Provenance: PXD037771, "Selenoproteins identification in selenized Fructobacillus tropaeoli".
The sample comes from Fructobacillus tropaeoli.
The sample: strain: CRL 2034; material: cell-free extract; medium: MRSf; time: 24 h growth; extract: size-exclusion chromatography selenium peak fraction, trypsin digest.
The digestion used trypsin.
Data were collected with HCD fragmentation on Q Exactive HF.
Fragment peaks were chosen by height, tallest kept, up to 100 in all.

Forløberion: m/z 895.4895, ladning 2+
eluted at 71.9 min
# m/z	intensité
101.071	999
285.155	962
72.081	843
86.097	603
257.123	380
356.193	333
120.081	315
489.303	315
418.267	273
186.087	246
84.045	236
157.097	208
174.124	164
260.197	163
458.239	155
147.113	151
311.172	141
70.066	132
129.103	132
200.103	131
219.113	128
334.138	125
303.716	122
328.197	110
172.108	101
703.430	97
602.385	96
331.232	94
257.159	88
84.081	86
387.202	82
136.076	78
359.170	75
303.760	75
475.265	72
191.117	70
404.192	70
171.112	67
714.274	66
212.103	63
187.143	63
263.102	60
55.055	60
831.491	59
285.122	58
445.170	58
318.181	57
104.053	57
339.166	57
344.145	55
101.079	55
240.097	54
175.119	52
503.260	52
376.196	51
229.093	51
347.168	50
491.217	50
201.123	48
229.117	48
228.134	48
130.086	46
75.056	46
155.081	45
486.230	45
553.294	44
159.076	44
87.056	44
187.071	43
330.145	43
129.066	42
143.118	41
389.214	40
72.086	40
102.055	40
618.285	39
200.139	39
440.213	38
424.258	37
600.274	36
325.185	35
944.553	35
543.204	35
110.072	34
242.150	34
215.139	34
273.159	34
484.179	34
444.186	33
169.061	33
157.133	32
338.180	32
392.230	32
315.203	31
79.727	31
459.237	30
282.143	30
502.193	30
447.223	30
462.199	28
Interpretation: VGQAFDLDLQTIASALK 99%
Chemical formula: C80H132N20O26
Mass error: +1.3 ppm
Explained intensity: 74%
Cleavages seen: 13 of 16
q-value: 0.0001
From protein: UDP-N-acetylmuramoyl-tripeptide--D-alanyl-D-alanine ligase (murF, A0ABN9YU68)
Residues: 280-296
Taxon: Fructobacillus tropaeoli
Measured neutral mass: 1788.964 Da
Residues whose order the peaks leave open: V1-G2, L7-L9
Ion assignments:
101.071: imm. Q
285.155: b3+
72.081: imm. V
86.097: imm. L/I
257.123: int. GQA
356.193: b4+
120.081: imm. F
489.303: y5+
418.267: y4+
186.087: int. GQ
84.045: imm. Q-NH3
157.097: b2+
260.197: y2+
147.113: y1+
129.103: a2+
200.103: int. QA
219.113: int. AF
334.138: int. AFD
328.197: a4+
172.108: int. QA-CO
703.430: y7+
602.385: y6+
331.232: y3+
257.159: a3+
84.081: imm. K-NH3
475.265: a5+
191.117: int. AF-CO
404.192: int. GQAF
187.143: int. TI-CO
263.102: int. FD
831.491: y8+
339.166: b4-NH3+
344.145: int. DLD
503.260: b5+
347.168: int. QAF
201.123: int. DL-CO
229.117: int. DL
130.086: y1-NH3+
486.230: b5-NH3+
159.076: int. AS
618.285: b6+
600.274: b6-H2O+
242.150: int. LQ
215.139: int. TI
338.180: b4-H2O+
447.223: int. AFDL
462.199: int. QAFD